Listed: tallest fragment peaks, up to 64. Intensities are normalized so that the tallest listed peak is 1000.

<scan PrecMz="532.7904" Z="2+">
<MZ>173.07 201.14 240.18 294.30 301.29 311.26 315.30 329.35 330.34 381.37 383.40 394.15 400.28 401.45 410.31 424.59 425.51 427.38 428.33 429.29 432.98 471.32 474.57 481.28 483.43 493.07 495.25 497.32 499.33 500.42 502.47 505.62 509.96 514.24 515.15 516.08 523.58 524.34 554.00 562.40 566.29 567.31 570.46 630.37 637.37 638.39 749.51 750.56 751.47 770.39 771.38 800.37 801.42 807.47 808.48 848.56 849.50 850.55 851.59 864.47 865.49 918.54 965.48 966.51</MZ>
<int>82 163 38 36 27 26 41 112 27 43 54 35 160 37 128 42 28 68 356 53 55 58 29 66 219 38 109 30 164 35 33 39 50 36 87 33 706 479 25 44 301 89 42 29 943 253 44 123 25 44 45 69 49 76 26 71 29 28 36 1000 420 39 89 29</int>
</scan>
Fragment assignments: 173.07 is a(2), 201.14 is b(2), 240.18 is b(3)-H2O, 294.30 is y(2), 315.30 is b(4), 381.37 is y(3), 400.28 is a(5), 410.31 is b(5)-H2O, 428.33 is b(5), 429.29 is b(5) isotope, 471.32 is a(6), 481.28 is b(6)-H2O, 483.43 is y(10)++, 495.25 is y(4), 499.33 is b(6), 500.42 is b(6) isotope, 523.58 is parent-H2O++, 566.29 is y(5), 567.31 is y(5) isotope, 570.46 is b(7), 637.37 is y(6), 638.39 is y(6) isotope, 750.56 is y(7), 751.47 is y(7) isotope, 771.38 is b(9), 807.47 is y(8), 808.48 is y(8) isotope, 864.47 is y(9), 865.49 is y(9) isotope, 918.54 is b(10), 965.48 is y(10), 966.51 is y(10) isotope
Sequence: VTGGIAANSFK (99%)
Calculated monoisotopic mass: 1063.5662 Da | Bond coverage: 10 of 10 | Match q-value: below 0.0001 | Neutral mass: 1063.566 Da

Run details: Species listed for the study: Bathymodiolus thermophilus and Bathymodiolus azoricus. Recorded for this sample: material: gill tissue. Enzymatic digestion was performed using trypsin. MS2 resolution: low (0.5 m/z tolerance).